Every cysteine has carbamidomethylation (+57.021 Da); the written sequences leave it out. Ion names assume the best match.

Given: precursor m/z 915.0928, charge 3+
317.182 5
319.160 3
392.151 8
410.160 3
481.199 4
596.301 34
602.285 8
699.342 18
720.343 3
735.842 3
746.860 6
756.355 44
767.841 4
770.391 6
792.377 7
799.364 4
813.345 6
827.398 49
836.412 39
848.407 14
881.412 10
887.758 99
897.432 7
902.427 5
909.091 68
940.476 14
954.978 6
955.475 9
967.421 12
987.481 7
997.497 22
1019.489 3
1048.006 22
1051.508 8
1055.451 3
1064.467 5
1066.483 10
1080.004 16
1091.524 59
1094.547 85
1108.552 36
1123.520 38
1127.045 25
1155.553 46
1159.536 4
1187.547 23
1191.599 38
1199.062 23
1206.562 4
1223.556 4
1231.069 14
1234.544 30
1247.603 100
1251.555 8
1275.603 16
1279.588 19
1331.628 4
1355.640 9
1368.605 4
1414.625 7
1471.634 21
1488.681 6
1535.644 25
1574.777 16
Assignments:
y6	602.285
y7 +P	699.342
y8 +G	756.355
y9 +A	827.398
y10 +L	940.476
y11 +G	997.497
y12 +P	1094.547
y13 +P	1191.599
y13++	596.301
y16++ +PM[+15.9949]G	746.860
y22++	1051.508
y23++ +G	1080.004
y24++ +S	1123.520
y26++ +GA	1187.547
y27++ +S	1231.069
y28++ +P	1279.588
b14	1251.555
y23-CH4SO++	1048.006
y24-CH4SO++	1091.524
y26-CH4SO++	1155.553
y27-CH4SO++	1199.062
b5-NH3	410.160
b6-NH3	481.199
b11-NH3	967.421
b12-NH3	1064.467
b14-NH3	1234.544
b17-NH3	1535.644
b17-H2O++	767.841
a14	1223.556
precursor-H2O+++	909.091
Possible peptides: {"QGPSGASGERGPP[+15.9949]GPM[+15.9949]GPPGLAGPPGESGR": "50%", "QGPSGASGERGPP[+15.9949]GP[+15.9949]MGPPGLAGPPGESGR": "25%"}
These differ only in where the modification sits.
Precursor neutral mass: 2742.257 Da

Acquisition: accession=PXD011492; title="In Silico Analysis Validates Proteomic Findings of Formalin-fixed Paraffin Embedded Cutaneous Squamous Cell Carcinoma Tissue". The origin of the sample is Homo sapiens. Sample conditions: material: skin tissue, formalin-fixed paraffin-embedded, laser-capture microdissected; clinical group: cutaneous squamous cell carcinoma tumor. Digestion protease: trypsin. Measured on LTQ Orbitrap.